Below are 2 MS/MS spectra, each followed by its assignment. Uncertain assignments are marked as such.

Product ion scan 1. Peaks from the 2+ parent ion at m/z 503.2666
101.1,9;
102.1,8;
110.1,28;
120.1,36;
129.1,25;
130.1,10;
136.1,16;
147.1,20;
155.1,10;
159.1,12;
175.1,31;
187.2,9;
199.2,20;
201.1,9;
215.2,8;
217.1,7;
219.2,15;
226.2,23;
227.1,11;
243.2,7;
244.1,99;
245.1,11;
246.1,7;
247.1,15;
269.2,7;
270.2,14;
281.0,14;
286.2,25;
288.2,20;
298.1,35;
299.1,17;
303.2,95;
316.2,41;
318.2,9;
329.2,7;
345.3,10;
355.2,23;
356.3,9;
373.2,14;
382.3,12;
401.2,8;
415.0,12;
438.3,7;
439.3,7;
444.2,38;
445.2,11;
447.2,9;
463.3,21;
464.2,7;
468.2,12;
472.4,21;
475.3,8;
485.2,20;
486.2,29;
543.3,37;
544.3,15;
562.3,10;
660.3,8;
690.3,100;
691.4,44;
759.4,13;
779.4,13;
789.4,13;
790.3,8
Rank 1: (fo)-TSVFVAEPK (prob. 0.60) / TS(fo)VFVAEPK (prob. 0.30) / other (prob. 0.10)
Positional isomers that this scan does not fully resolve.
Matched peaks for the leading candidate:
  120.1 imm F
  129.1 y(1)-H2O
  147.1 y(1)
  217.1 b(2)
  226.2 y(2)-H2O
  244.1 y(2)
  288.2 a(3)
  298.1 b(3)-H2O
  316.2 b(3)
  355.2 y(3)-H2O
  373.2 y(3)
  444.2 y(4)
  445.2 y(4) isotope
  463.3 b(4)
  464.2 b(4) isotope
  543.3 y(5)
  562.3 b(5)
  690.3 y(6)
  691.4 y(6) isotope
  789.4 y(7)
  790.3 y(7) isotope

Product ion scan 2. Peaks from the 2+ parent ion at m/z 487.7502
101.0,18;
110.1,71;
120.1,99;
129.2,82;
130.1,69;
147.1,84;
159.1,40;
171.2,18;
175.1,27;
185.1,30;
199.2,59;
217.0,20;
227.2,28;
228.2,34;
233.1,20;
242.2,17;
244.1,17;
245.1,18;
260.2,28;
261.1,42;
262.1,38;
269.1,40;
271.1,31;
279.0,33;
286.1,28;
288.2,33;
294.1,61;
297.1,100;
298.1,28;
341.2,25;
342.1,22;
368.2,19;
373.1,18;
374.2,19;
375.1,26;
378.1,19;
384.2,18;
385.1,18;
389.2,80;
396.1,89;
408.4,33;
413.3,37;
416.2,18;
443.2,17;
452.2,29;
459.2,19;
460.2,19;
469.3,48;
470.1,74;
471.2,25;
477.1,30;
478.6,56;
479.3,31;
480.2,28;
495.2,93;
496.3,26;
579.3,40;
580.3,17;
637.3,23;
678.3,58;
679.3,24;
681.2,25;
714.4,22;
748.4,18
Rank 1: (fo)-MHVVWFK (prob. 0.80) / other (prob. 0.20)
Matched peaks:
  110.1 imm H
  120.1 imm F
  147.1 y(1)
  159.1 imm W
  269.1 a(2)
  279.0 b(2)-H2O
  294.1 y(2)
  297.1 b(2)
  368.2 a(3)
  378.1 b(3)-H2O
  396.1 b(3)
  408.4 y(6)++
  477.1 b(4)-H2O
  478.6 prec-H2O++
  480.2 y(3)
  495.2 b(4)
  496.3 b(4) isotope
  579.3 y(4)
  580.3 y(4) isotope
  678.3 y(5)
  679.3 y(5) isotope
  681.2 b(5)

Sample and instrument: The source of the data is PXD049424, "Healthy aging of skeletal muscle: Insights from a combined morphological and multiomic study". The sample was taken from Homo sapiens. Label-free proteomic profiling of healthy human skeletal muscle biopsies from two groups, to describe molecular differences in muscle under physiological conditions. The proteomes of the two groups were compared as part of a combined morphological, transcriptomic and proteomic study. Protease for the digest: trypsin. Spectra from Orbitrap Fusion Lumos, fragmentation method HCD. Expect fragment mass errors of up to 0.5 m/z.